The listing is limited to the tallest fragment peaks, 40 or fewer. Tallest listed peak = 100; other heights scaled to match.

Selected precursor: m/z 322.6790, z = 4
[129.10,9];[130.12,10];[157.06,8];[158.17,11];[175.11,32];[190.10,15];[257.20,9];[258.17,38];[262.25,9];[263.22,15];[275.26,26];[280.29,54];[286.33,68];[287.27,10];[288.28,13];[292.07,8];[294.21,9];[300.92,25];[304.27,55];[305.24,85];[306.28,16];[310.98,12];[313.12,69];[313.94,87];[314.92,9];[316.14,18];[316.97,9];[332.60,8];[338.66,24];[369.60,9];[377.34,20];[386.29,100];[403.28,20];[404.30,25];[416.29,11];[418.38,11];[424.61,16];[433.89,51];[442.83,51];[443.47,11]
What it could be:
1. EEKDAALQQKK - 0.45
2. KEEKDAALQQK - 0.15
3. EKKQLEEDLR - 0.10
The evidence is split between these peptides.
Interpreted peaks (best match):
275.26 y(2)
403.28 y(3)
443.47 b(8)(2+)

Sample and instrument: Origin (species): Magallana gigas. Recorded for this sample: material: gill mitochondria. Enzyme used for proteolysis: trypsin. Fragmentation: CID. Fragment tolerance: 0.5 m/z.